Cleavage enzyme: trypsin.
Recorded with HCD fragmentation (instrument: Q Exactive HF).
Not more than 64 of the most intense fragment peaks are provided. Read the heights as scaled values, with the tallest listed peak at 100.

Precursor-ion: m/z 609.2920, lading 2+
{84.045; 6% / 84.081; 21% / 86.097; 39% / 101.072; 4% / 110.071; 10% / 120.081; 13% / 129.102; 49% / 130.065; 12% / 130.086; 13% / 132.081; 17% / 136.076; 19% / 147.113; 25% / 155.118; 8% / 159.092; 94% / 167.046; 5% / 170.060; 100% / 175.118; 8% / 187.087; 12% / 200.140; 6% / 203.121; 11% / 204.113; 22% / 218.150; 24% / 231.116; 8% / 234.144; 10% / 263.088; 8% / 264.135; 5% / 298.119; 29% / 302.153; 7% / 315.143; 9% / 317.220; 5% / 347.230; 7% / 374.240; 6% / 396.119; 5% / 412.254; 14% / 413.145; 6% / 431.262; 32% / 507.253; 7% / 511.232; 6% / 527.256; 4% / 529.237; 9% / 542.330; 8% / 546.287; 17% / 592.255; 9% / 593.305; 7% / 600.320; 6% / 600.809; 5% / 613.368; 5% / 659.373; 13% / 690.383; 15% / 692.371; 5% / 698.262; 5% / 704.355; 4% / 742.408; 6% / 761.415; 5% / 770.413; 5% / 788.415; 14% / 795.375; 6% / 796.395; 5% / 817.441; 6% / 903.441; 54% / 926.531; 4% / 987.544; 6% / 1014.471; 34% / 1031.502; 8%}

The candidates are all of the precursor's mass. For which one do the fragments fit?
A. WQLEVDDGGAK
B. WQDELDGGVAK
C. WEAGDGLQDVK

Option B. Tally of matched b and y ions: 5 for A, 11 for B and 3 for C.

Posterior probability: 99%
Assigned peaks: 147.11 (y_1), 218.15 (y_2), 317.22 (y_3), 374.24 (y_4), 431.26 (y_5), 546.29 (y_6), 659.37 (y_7), 788.42 (y_8), 903.44 (y_9), 1031.50 (y_10), 315.14 (b_2), 129.10 (y_1-H2O), 130.09 (y_1-NH3), 200.14 (y_2-H2O), 1014.47 (y_10-NH3), 507.25 (y_10-H2O++), 298.12 (b_2-NH3), 413.15 (b_3-NH3), 84.05 (immonium E-H2O), 84.08 (immonium K-NH3), 86.10 (immonium L/I), 101.07 (immonium Q), 159.09 (immonium W)